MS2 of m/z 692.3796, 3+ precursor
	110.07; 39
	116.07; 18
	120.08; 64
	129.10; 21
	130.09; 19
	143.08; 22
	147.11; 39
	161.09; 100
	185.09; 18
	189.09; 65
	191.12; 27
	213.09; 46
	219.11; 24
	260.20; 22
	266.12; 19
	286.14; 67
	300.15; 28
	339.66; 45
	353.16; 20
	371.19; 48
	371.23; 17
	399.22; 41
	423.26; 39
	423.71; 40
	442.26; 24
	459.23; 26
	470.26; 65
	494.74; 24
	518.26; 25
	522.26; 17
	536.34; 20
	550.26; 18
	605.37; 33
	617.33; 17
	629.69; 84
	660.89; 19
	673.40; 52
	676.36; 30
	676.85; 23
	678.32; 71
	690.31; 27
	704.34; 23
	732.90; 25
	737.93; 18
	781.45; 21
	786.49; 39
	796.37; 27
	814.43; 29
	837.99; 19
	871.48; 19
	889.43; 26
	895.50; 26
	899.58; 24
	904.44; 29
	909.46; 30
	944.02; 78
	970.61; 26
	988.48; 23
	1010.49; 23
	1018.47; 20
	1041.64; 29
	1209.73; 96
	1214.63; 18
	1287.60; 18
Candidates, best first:
* TSPDISHQPAAALLHIYLK - 99%
PTMs: none
Chemical formula: C95H151N25O27
Calculated monoisotopic mass: 2074.1211 Da
Cleavages seen: 14 of 18
Residues whose order the peaks leave open: T1-S2, H7-Q8, P9-A10, A12-L13
Peak labels:
	110.07; 39 Imm-H
	116.07; 18 none
	120.08; 64 none
	129.10; 21 y(1)-18
	130.09; 19 y(1)-17
	143.08; 22 internal-AA
	147.11; 39 y(1)
	161.09; 100 a(2)
	185.09; 18 internal-SP
	189.09; 65 b(2)
	191.12; 27 none
	213.09; 46 internal-PD
	219.11; 24 none
	260.20; 22 y(2)
	266.12; 19 internal-HQ
	286.14; 67 b(3)
	300.15; 28 none
	339.66; 45 none
	353.16; 20 internal-SHQ
	371.19; 48 none
	371.23; 17 none
	399.22; 41 none
	423.26; 39 y(3)
	423.71; 40 none
	442.26; 24 none
	459.23; 26 none
	470.26; 65 none
	494.74; 24 none
	518.26; 25 none
	522.26; 17 none
	536.34; 20 y(4)
	550.26; 18 internal-PDISH
	605.37; 33 y(11)^2
	617.33; 17 none
	629.69; 84 y(17)^3
	660.89; 19 y(12)-17^2
	673.40; 52 y(5)
	676.36; 30 none
	676.85; 23 none
	678.32; 71 internal-PDISHQ
	690.31; 27 none
	704.34; 23 none
	732.90; 25 none
	737.93; 18 y(13)^2
	781.45; 21 y(14)^2
	786.49; 39 y(6)
	796.37; 27 none
	814.43; 29 none
	837.99; 19 y(15)^2
	871.48; 19 none
	889.43; 26 none
	895.50; 26 y(16)^2
	899.58; 24 none
	904.44; 29 none
	909.46; 30 none
	944.02; 78 y(17)^2
	970.61; 26 y(8)
	988.48; 23 none
	1010.49; 23 none
	1018.47; 20 none
	1041.64; 29 y(9)
	1209.73; 96 y(11)
	1214.63; 18 none
	1287.60; 18 none

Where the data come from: Fragmentation was carried out by HCD. Source: synthetic peptides.